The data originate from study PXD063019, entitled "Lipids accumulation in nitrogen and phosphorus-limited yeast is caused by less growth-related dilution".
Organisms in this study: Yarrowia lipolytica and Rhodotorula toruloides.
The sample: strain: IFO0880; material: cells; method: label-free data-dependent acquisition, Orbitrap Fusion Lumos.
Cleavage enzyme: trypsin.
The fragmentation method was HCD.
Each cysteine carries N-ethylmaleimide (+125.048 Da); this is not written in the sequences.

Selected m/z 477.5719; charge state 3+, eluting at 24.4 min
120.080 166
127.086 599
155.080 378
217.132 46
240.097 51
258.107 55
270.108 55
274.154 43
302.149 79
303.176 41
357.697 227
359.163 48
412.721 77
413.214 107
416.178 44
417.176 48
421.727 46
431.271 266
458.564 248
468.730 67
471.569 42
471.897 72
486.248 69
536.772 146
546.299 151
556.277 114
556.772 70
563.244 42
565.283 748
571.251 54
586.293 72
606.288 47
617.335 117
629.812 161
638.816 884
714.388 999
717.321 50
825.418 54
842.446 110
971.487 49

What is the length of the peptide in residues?
13 residues.

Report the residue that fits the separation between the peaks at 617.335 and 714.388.
The spacing comes out at 97.053. That corresponds to proline (P), residue mass 97.053.

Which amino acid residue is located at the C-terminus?
Lysine, i.e. K.

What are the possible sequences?
GPFGTEQPADQRK
ID confidence: 0.99

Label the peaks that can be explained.
120.080 Imm-F; 127.086 a2; 155.080 b2; 240.097 internal EQ-H2O; 258.107 internal EQ; 274.154 a3; 302.149 b3; 357.697 y6++; 412.721 y7-H2O++; 413.214 y7-NH3++; 416.178 internal GTEQ; 421.727 y7++; 431.271 y3; 458.564 y12+++; 471.569 precursor-H2O+++; 471.897 precursor-NH3+++; 486.248 y8++; 536.772 y9++; 546.299 y4; 556.277 y10-H2O++; 556.772 y10-NH3++; 565.283 y10++; 571.251 b6-H2O; 617.335 y5; 629.812 y11-H2O++; 638.816 y11++; 714.388 y6; 717.321 b7; 825.418 y7-NH3; 842.446 y7; 971.487 y8